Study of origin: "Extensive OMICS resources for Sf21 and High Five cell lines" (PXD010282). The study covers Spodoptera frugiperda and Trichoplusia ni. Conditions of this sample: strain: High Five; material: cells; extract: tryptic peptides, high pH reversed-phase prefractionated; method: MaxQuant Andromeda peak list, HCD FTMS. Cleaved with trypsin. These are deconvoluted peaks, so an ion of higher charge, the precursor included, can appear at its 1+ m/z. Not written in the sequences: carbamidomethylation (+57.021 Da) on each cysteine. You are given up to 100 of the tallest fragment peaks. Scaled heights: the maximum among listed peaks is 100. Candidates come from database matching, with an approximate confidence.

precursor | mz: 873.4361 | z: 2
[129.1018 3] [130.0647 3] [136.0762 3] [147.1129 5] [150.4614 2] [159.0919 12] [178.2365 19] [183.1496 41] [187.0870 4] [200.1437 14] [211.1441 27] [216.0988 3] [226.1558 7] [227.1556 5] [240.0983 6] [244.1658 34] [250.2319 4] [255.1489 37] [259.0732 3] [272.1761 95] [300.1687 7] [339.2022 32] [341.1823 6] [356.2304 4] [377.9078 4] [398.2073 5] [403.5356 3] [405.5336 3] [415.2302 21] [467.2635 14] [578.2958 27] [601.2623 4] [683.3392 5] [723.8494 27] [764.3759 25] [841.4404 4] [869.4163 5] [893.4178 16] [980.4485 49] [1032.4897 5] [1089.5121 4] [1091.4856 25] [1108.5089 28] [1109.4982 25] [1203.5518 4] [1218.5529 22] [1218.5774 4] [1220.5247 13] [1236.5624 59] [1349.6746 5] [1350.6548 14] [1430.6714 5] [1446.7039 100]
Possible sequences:
1. WIPLQQSEWYGNPK 0.99
Elemental formula: C83H116N20O22; Intensity explained: 77%; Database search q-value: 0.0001; Neutral mass: 1744.858 Da; Residues the ladder does not order: W1-I2, P3-L4, G11-N12
Peak labels: 129.1018: y1-H2O, 136.0762: Y immonium, 147.1129: y1, 159.0919: W immonium, 183.1496: int IP-CO, 211.1441: int IP, 216.0988: int QS, 226.1558: y2-H2O, 244.1658: y2, 272.1761: a2, 300.1687: b2, 339.2022: int PLQ, 341.1823: y3-NH3, 398.2073: y4-NH3, 415.2302: y4, 467.2635: int PLQQ, 578.2958: y5, 683.3392: int PLQQSE, 723.8494: y12++, 764.3759: y6, 893.4178: y7, 980.4485: y8, 1091.4856: y9-NH3, 1108.5089: y9, 1218.5529: y10-H2O, 1236.5624: y10, 1446.7039: y12